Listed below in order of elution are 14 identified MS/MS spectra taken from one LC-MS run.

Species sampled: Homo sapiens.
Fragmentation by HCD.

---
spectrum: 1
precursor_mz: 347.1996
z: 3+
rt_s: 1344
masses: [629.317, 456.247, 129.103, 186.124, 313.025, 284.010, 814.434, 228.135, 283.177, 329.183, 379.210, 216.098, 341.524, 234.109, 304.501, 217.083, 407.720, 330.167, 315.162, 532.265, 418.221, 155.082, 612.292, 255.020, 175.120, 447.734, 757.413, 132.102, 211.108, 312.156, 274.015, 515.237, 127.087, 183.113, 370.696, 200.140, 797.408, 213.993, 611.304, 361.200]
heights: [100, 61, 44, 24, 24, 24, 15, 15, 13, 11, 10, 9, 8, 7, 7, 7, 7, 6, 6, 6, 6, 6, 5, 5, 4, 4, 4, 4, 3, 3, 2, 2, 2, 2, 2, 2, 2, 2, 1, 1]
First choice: KPGKPNGWR (99%)
Cleavages seen: 8 of 8
Observed mass: 1038.577 Da
Peaks accounted for:
127.09,int(PG-CO)
155.08,int(PG)
175.12,y1
186.12,int(GK)
283.18,b3
304.50,y8+++
315.16,y5++
341.52,parent-NH3+++
361.20,y2
370.70,y6-NH3++
379.21,y6++
407.72,y7++
418.22,y3
447.73,y8-NH3++
456.25,y8++
515.24,y4-NH3
532.27,y4
612.29,y5-NH3
629.32,y5
757.41,y6
797.41,y7-NH3
814.43,y7

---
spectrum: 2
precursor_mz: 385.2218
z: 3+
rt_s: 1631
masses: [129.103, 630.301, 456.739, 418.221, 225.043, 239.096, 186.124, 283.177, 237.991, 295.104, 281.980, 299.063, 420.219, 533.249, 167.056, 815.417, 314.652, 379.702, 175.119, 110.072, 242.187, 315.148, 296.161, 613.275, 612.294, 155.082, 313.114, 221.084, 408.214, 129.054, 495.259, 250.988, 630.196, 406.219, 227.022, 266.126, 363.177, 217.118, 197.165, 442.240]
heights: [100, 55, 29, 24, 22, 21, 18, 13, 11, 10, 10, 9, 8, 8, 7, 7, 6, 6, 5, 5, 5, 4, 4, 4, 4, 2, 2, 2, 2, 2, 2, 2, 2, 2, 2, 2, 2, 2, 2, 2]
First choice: LKPGKPN[Deamidated]GWR (99%)
Cleavages seen: 7 of 9
Observed mass: 1152.644 Da
Peaks accounted for:
175.12,y1
242.19,b2
283.18,int(KPG)
379.70,y6++
408.21,y7++
418.22,y3
456.74,y8++
495.26,int(PGKPN[Deamidated])
533.25,y4
613.28,y5-NH3
630.30,y5
815.42,y7

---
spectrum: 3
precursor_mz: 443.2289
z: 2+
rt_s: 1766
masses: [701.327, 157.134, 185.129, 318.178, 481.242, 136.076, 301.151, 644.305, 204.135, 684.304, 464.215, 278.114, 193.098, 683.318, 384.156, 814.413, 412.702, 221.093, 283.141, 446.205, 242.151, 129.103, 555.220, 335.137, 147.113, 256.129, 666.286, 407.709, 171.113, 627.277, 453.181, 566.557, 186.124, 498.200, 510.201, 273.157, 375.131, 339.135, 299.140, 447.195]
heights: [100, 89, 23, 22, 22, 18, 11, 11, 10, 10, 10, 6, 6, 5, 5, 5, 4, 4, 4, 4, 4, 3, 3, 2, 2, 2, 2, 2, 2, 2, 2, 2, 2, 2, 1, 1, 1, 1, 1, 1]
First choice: ALGYYNGK (99%)
Cleavages seen: 7 of 7
Observed mass: 884.443 Da
Peaks accounted for:
129.10,y1-H2O
136.08,immonium Y
147.11,y1
157.13,a2
171.11,int(LG)
185.13,b2
186.12,y2-H2O
193.10,int(GY-CO)
204.14,y2
221.09,int(GY)
242.15,b3
278.11,int(YN)
301.15,y3-NH3
318.18,y3
335.14,int(YNG)
384.16,int(GYY)
407.71,y7++
464.22,y4-NH3
481.24,y4
498.20,int(GYYN)
627.28,y5-NH3
644.31,y5
684.30,y6-NH3
701.33,y6
814.41,y7

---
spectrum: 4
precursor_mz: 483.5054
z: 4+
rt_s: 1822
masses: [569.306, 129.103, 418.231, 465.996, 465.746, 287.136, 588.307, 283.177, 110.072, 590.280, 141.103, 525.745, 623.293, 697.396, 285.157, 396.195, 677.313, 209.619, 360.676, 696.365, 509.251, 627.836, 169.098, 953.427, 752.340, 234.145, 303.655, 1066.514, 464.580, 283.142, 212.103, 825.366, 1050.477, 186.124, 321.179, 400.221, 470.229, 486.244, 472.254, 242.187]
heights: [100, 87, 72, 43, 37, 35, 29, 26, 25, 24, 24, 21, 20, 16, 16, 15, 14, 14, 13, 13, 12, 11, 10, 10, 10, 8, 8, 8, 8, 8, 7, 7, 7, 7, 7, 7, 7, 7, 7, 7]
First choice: APGGASVHNAMQLKPGKPNG (90%)
Cleavages seen: 10 of 19
Observed mass: 1929.992 Da
Peaks accounted for:
110.07,immonium H
141.10,a2
169.10,b2
212.10,int(PGG)
283.14,b4
283.18,int(KPG)
285.16,y6++
287.14,y3
396.20,b9++
464.58,y13+++
465.75,y19++++
466.00,y19++++ 13C
472.25,y5
569.31,y6
588.31,y18+++
627.84,y12++
696.37,y13++
697.40,y7

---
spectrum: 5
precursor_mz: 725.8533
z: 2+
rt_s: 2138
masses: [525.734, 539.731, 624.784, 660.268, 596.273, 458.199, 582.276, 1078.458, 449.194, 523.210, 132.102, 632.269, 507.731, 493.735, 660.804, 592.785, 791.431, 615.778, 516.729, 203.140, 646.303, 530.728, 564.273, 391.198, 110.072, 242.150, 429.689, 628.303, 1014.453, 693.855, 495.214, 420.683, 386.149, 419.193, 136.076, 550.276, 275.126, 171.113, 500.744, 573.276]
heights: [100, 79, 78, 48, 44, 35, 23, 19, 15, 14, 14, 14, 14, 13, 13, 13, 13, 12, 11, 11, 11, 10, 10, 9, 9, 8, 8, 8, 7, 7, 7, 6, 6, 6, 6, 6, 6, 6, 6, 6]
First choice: M[Oxidation]THHHPTGYLGAL (99%)
Cleavages seen: 9 of 12
Observed mass: 1449.692 Da
Peaks accounted for:
110.07,immonium H
132.10,y1
136.08,immonium Y
171.11,int(LG)
203.14,y2
242.15,y3-H2O
275.13,int(HH)
386.15,b3
391.20,int(GYLG)
419.19,int(PTGY)
420.68,b7-H2O++
429.69,b7++
449.19,b8-H2O++
458.20,b8++
495.21,a4
523.21,b4
530.73,b9-H2O++
539.73,b9++
596.27,b10++
615.78,b11-H2O++
624.78,b11++
632.27,a5
660.27,b5
693.86,parent-CH4SO++
791.43,y8
1014.45,b9-CH4SO
1078.46,b9

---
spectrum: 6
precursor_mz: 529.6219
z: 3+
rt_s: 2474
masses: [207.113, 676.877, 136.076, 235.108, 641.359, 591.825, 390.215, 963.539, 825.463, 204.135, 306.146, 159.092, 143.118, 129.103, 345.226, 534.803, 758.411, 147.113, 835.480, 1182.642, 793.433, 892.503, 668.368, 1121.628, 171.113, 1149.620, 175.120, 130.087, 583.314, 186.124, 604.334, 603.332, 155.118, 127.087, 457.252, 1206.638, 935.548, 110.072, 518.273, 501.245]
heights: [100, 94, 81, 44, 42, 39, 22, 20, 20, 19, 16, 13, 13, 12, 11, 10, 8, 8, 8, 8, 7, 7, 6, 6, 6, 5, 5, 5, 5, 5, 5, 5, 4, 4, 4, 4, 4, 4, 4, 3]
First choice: AYAVNSRPPLQWGK (99%)
Cleavages seen: 10 of 13
Observed mass: 1585.844 Da
Peaks accounted for:
129.10,y1-H2O
130.09,y1-NH3
136.08,immonium Y
143.12,int(AV-CO)
147.11,y1
159.09,immonium W
171.11,int(AV)
186.12,y2-H2O
204.14,y2
207.11,a2
235.11,b2
306.15,b3
390.22,y3
457.25,int(VNSR)
501.25,b5-H2O
518.27,y4
534.80,y9++
583.31,y10-NH3++
591.83,y10++
641.36,y11++
668.37,y12-NH3++
676.88,y12++
758.41,y13++
825.46,y7
1182.64,y10

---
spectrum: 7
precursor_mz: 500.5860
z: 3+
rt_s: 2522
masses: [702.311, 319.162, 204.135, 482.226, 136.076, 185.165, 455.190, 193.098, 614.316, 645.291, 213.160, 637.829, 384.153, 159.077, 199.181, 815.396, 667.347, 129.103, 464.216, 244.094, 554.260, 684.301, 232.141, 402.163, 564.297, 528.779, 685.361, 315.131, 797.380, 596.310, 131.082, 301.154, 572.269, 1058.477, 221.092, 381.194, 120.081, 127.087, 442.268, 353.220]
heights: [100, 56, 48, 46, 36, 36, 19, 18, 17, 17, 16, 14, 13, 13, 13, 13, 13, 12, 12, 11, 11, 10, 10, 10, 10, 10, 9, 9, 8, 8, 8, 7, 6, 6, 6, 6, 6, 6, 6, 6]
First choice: VLSAAGDALGYYN[Deamidated]GK (99%)
Cleavages seen: 9 of 14
Observed mass: 1498.736 Da
Peaks accounted for:
129.10,y1-H2O
131.08,int(SA-CO)
136.08,immonium Y
159.08,int(SA)
185.17,a2
193.10,int(GY-CO)
204.14,y2
213.16,b2
221.09,int(GY)
244.09,int(AGD)
301.15,y3-H2O
315.13,int(AAGD)
319.16,y3
353.22,b4-H2O
384.15,int(GYY)
442.27,b5
464.22,y4-H2O
482.23,y4
596.31,b7-H2O
614.32,b7
645.29,y5
667.35,b8-H2O
702.31,y6
815.40,y7
1058.48,y10

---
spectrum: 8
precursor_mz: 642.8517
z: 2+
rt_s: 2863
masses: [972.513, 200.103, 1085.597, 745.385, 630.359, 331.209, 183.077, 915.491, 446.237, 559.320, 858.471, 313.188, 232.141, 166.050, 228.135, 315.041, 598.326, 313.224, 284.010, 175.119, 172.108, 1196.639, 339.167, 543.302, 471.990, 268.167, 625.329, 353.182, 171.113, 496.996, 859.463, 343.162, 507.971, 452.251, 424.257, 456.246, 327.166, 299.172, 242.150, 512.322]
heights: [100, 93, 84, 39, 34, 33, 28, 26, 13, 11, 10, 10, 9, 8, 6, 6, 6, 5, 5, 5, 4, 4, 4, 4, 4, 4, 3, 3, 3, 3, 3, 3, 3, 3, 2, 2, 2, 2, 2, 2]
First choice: AQLGGLDALDVGR (99%)
Cleavages seen: 11 of 12
Observed mass: 1283.689 Da
Peaks accounted for:
171.11,int(LG)
172.11,a2
175.12,y1
183.08,b2-NH3
200.10,b2
228.14,int(LGG)
232.14,y2
242.15,int(QL)
299.17,int(QLG)
313.19,b3
331.21,y3
343.16,int(GGLD)
353.18,b4-NH3
446.24,y4
543.30,y11++
559.32,y5
598.33,y12-H2O++
630.36,y6
745.39,y7
858.47,y8
915.49,y9
972.51,y10
1085.60,y11
1196.64,y12-NH3

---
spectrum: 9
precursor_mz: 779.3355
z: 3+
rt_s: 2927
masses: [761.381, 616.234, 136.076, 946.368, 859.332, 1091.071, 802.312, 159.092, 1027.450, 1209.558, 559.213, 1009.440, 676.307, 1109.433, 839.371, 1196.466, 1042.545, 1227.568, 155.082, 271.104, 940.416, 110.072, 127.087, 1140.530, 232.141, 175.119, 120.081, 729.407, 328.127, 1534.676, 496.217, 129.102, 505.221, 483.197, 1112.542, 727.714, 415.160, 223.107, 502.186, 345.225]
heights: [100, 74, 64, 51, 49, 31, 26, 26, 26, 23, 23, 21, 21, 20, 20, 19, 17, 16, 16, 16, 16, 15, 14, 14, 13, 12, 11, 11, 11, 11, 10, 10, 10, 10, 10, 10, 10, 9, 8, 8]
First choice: ERDQFYTSLSYSGWGGSSGHD (99%)
Cleavages seen: 15 of 20
Observed mass: 2334.985 Da
Peaks accounted for:
110.07,immonium H
120.08,immonium F
136.08,immonium Y
159.09,immonium W
271.10,y2
328.13,y3
415.16,y4
502.19,y5
505.22,b8-H2O++
559.21,y6
616.23,y7
676.31,b5
802.31,y8
839.37,b6
859.33,y9
940.42,b7
946.37,y10
1009.44,b8-H2O
1027.45,b8
1109.43,y11
1112.54,a9
1140.53,b9
1196.47,y12
1209.56,b10-H2O
1227.57,b10
1534.68,b13

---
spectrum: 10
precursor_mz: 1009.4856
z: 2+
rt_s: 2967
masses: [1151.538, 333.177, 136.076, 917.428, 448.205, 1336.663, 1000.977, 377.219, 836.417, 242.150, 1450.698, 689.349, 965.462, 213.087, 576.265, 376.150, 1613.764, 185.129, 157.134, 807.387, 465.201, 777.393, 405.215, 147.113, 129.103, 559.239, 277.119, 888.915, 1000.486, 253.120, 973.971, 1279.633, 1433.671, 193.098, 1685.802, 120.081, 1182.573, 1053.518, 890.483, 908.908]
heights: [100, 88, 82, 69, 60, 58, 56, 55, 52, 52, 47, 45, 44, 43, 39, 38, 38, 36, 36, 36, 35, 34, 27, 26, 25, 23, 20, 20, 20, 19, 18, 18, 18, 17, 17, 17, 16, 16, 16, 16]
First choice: ALGYYNGKWEFLQDGEK (99%)
Cleavages seen: 15 of 16
Observed mass: 2016.957 Da
Peaks accounted for:
120.08,immonium F
129.10,y1-H2O
136.08,immonium Y
147.11,y1
157.13,a2
185.13,b2
242.15,b3
277.12,int(EF)
333.18,y3
377.22,a4
405.22,b4
448.21,y4
559.24,y5-NH3
576.27,y5
689.35,y6
807.39,y13++
836.42,y7
888.92,y14++
908.91,y15-NH3++
917.43,y15++
965.46,y8
973.97,y16++
1000.49,parent-H2O++
1000.98,parent-NH3++
1053.52,b9
1151.54,y9
1279.63,y10
1336.66,y11
1433.67,y12-NH3
1450.70,y12
1613.76,y13
1685.80,b14

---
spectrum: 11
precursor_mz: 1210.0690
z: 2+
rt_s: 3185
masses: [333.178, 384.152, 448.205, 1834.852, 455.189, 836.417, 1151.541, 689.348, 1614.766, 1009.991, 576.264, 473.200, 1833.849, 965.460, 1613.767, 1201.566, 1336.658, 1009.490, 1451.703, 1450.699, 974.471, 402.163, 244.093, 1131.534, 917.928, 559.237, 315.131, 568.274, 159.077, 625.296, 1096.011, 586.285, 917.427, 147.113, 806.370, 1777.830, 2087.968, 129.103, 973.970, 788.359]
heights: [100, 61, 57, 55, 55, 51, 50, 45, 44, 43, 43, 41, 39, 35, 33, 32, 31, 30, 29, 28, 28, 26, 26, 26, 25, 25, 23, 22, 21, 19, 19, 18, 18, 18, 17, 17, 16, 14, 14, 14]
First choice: SAAGDALGYYNGKWEFLQDGEK (99%)
Cleavages seen: 15 of 21
Observed mass: 2418.123 Da
Peaks accounted for:
129.10,y1-H2O
147.11,y1
159.08,b2
244.09,int(QD)
315.13,int(AAGD)
333.18,y3
384.15,b5-H2O
402.16,b5
448.21,y4
455.19,b6-H2O
473.20,b6
559.24,y5-NH3
568.27,b7-H2O
576.26,y5
586.29,b7
625.30,b8-H2O
689.35,y6
788.36,b9-H2O
806.37,b9
836.42,y7
917.43,y15++
917.93,y15++ 13C
965.46,y8
973.97,y16++
974.47,y16++ 13C
1009.49,y17++
1009.99,y17++ 13C
1151.54,y9
1336.66,y11
1450.70,y12
1451.70,y12 13C
1613.77,y13
1614.77,y13 13C
1833.85,y15
1834.85,y15 13C

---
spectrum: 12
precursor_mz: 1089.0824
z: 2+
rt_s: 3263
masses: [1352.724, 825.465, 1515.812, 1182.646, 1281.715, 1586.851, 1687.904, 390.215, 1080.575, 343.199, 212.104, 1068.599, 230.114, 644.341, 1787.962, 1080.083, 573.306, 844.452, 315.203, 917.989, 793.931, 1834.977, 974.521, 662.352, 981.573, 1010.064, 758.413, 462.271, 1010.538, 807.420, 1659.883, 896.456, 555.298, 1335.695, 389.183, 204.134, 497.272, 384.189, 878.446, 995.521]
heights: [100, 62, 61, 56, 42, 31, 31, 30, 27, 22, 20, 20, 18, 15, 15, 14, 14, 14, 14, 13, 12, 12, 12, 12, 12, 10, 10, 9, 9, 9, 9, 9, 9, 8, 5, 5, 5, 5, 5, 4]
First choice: ASALFTAYAVNSRPPLQWGK (99%)
Cleavages seen: 14 of 19
Observed mass: 2176.150 Da
Peaks accounted for:
204.13,y2
212.10,b3-H2O
230.11,b3
315.20,a4
343.20,b4
390.22,y3
573.31,b6-H2O
644.34,b7-H2O
662.35,b7
758.41,y13++
793.93,y14++
825.47,y7
844.45,y15++
878.45,b9-H2O
896.46,b9
917.99,y16++
974.52,y17++
981.57,y8
995.52,b10
1010.06,y18++
1068.60,y9
1080.08,parent-H2O++
1080.58,parent-NH3++
1182.65,y10
1281.72,y11
1335.70,b13-NH3
1515.81,y13
1586.85,y14
1659.88,b16
1687.90,y15
1787.96,b17
1834.98,y16

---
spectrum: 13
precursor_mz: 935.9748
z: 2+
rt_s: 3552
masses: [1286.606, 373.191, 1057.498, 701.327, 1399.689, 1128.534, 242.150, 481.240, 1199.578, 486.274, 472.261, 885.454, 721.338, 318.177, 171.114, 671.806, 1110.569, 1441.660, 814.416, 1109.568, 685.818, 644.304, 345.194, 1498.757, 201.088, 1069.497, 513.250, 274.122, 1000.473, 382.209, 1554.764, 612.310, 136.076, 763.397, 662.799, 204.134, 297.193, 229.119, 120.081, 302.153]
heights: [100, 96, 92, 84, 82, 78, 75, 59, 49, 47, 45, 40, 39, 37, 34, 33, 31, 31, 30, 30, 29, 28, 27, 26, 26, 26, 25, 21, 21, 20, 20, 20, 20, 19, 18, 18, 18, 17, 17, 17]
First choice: VAAMVLSAAGDALGYYNGK (99%)
Cleavages seen: 16 of 18
Observed mass: 1869.935 Da
Peaks accounted for:
136.08,immonium Y
171.11,b2
204.13,y2
242.15,b3
274.12,int(AAM)
302.15,int(AMV)
318.18,y3
345.19,a4
373.19,b4
472.26,b5
481.24,y4
644.30,y5
701.33,y6
814.42,y7
885.45,y8
1000.47,y9
1057.50,y10
1128.53,y11
1199.58,y12
1286.61,y13
1399.69,y14
1498.76,y15

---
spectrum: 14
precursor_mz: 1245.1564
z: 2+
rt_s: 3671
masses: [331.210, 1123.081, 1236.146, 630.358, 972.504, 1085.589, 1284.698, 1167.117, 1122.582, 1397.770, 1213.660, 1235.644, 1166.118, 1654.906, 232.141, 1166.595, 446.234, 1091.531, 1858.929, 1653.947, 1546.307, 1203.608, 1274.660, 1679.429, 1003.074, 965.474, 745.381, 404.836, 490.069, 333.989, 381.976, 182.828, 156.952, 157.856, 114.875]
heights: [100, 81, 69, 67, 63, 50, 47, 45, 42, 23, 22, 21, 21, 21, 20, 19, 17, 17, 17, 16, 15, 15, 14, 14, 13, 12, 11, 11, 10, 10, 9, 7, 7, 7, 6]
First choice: QDGEKIHRQLAQLGGLDALDVGR (90%)
Cleavages seen: 10 of 22
Observed mass: 2488.298 Da
Peaks accounted for:
232.14,y2
331.21,y3
446.23,y4
630.36,y6
745.38,y7
972.50,y10
1085.59,y11
1213.66,y12
1236.15,parent-H2O++
1284.70,y13
1397.77,y14